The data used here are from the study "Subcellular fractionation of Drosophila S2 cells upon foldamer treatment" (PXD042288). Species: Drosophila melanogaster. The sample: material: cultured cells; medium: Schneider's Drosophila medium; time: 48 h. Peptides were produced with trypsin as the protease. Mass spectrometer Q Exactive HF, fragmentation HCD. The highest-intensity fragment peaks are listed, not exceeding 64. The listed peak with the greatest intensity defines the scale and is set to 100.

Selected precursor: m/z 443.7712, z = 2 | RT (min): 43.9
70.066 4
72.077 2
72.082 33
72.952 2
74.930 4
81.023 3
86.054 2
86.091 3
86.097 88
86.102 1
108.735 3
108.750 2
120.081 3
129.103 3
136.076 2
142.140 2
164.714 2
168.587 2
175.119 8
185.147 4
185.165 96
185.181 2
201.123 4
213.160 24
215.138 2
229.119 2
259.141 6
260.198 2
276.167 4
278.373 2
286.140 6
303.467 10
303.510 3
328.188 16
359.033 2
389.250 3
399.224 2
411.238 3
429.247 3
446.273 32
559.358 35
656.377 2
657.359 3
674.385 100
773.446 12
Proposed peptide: LVDLGLTR (99%)
Molecular formula: C39H71N11O12 | Monoisotopic mass: 885.5284 Da | Mass error: -0.6 ppm | Intensity explained: 88% | Bonds covered: 7 of 7 | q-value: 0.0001 | From protein: LD24696p (Ar4, Q7JVH6) | Residues the ladder does not order: none
Peak annotations: immonium V = 72.082, immonium L/I = 86.097, y1 = 175.119, a2 = 185.165, int. DL-CO = 201.123, b2 = 213.160, int. LT = 215.138, int. DL = 229.119, y2-NH3 = 259.141, y2 = 276.167, int. DLG = 286.140, b3 = 328.188, y3 = 389.250, int. DLGL = 399.224, y4-NH3 = 429.247, y4 = 446.273, y5 = 559.358, y6-H2O = 656.377, y6-NH3 = 657.359, y6 = 674.385, y7 = 773.446